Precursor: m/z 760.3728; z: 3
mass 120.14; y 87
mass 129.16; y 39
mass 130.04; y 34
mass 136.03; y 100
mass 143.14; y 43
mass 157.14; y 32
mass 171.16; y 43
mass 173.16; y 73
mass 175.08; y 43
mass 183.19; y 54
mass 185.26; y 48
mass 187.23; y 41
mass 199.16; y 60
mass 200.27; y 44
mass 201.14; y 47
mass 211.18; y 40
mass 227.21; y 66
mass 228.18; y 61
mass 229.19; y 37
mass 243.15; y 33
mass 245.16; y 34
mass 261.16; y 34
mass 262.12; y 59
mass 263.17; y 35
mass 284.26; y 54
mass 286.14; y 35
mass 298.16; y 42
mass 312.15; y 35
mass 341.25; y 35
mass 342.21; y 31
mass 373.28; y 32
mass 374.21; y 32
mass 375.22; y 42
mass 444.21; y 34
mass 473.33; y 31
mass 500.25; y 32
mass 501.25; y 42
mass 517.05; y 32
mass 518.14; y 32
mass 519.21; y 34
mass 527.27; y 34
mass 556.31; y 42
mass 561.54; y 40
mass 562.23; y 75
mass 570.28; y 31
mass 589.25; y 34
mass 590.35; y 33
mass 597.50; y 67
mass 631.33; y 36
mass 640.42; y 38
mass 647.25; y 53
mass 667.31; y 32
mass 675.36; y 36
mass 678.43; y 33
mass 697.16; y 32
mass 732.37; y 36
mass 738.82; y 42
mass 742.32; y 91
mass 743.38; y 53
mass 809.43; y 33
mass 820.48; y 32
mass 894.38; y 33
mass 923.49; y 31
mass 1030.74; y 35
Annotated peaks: imm F = 120.14; imm Y = 136.03; a2 = 143.14; b2 = 171.16; y2 = 284.26; y10^2 = 589.25; y5 = 675.36
Proposed sequence: VANEAQYQQAVALAFEFDHK
Certainty: 90%
Calculated mass: 2278.1018 Da
Matched intensity: 14%
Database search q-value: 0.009
Precursor neutral mass: 2278.097 Da
Order taken from the database: V1-A2, N3-A10, V11-F15, E16-D18, H19-K20

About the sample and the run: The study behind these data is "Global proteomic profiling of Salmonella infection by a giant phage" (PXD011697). Material from Salmonella phage SPN3US was analysed. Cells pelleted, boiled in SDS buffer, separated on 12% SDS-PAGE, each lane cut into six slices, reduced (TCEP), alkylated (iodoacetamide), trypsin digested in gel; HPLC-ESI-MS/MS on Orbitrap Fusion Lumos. Digestion: trypsin. The peptides were measured on Orbitrap Fusion Lumos. Low-resolution MS/MS; allow 0.5 m/z on fragment masses.